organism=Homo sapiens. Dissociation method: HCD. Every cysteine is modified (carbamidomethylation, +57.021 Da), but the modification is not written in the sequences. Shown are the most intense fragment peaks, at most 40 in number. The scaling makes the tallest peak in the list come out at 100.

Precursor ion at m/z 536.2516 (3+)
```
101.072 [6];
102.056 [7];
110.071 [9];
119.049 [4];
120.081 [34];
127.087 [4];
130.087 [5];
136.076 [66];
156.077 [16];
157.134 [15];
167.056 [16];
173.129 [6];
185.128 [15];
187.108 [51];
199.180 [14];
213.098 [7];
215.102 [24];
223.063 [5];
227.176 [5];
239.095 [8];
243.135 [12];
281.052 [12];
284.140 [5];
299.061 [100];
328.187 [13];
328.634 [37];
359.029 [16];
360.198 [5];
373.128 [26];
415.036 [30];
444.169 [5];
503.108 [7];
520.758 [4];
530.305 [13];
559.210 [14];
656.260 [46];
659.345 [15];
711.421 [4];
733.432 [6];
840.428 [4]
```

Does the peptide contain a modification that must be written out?
Nope.

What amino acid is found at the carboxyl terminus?
Histidine, written H.

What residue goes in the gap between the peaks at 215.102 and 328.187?
It works out to 113.085, which fits leucine or isoleucine (L/I) (residue mass 113.084).

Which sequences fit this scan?
  DVLIEFYAPWCGH (very strong)

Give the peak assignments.
156.08 is y1 +H; 213.10 is y2 +G; 373.13 is y3 +C; 559.21 is y4 +W; 656.26 is y5 +P; 328.63 is y5++; 215.10 is b2 +DV; 328.19 is b3 +L; 187.11 is a2; 199.18 is internal LI-CO; 227.18 is internal LI; 243.14 is internal IE; 284.14 is internal PW; 444.17 is internal PWC; 102.06 is imm(E); 110.07 is imm(H); 120.08 is imm(F); 136.08 is imm(Y)

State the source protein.
Protein disulfide-isomerase A3 (PDIA3, P30101), residues 396 to 408 (other genes whose proteins hold it: 1).

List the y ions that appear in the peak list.
y1, y2, y3, y4 and y5.

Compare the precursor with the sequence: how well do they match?
The calculated m/z is 536.2501, so the error is +2.7 ppm.